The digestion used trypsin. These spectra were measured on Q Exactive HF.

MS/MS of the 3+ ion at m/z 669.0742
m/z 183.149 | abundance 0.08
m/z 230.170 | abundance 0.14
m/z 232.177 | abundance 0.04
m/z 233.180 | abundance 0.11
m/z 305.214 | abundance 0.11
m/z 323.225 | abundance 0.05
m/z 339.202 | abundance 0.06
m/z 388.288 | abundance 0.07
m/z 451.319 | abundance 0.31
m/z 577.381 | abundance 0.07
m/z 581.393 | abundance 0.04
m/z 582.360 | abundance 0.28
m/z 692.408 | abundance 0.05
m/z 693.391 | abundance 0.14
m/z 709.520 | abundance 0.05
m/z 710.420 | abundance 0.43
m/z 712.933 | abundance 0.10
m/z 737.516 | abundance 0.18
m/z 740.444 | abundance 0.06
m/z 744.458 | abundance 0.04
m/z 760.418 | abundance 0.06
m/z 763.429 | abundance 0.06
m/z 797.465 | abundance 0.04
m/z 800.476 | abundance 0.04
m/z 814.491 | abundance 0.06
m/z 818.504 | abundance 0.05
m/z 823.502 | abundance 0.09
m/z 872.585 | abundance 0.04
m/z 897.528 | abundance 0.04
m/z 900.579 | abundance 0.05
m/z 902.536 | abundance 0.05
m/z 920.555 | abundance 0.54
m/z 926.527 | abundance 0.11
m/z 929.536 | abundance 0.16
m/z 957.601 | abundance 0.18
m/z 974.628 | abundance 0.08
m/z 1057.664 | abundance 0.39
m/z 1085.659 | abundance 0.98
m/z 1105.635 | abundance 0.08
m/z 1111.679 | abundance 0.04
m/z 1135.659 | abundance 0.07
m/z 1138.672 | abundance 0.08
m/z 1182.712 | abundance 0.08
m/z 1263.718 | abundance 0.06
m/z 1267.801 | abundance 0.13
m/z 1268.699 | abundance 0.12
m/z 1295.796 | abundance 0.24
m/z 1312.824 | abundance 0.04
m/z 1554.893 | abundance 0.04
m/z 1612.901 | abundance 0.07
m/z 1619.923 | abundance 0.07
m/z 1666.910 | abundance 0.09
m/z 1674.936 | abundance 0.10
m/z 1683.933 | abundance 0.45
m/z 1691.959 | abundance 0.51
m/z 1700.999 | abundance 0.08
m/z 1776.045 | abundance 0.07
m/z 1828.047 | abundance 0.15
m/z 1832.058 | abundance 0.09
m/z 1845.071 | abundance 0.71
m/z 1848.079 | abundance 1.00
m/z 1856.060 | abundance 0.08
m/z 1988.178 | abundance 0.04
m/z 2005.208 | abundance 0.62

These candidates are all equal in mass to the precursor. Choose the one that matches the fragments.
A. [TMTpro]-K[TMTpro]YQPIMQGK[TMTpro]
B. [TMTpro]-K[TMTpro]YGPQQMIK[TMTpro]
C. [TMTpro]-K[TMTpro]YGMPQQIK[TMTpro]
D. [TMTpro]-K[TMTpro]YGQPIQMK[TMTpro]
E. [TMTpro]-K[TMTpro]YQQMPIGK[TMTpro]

D, namely [TMTpro]-K[TMTpro]YGQPIQMK[TMTpro].

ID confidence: high
Peak annotations: y1+ = 451.319, y2+ = 582.360, y3+ = 710.420, y4+ = 823.502, y5+ = 920.555, y7+ = 1105.635, y8+ = 1268.699, b1+ = 737.516, b2+ = 900.579, b3+ = 957.601, b4+ = 1085.659, b5+ = 1182.712, b6+ = 1295.796, b8+ = 1554.893, y3-H2O+ = 692.408, y3-NH3+ = 693.391, a1+ = 709.520, a2+ = 872.585, a4+ = 1057.664, a6+ = 1267.801, p+ = 2005.208, internal QPI = 339.202, tag ion = 305.214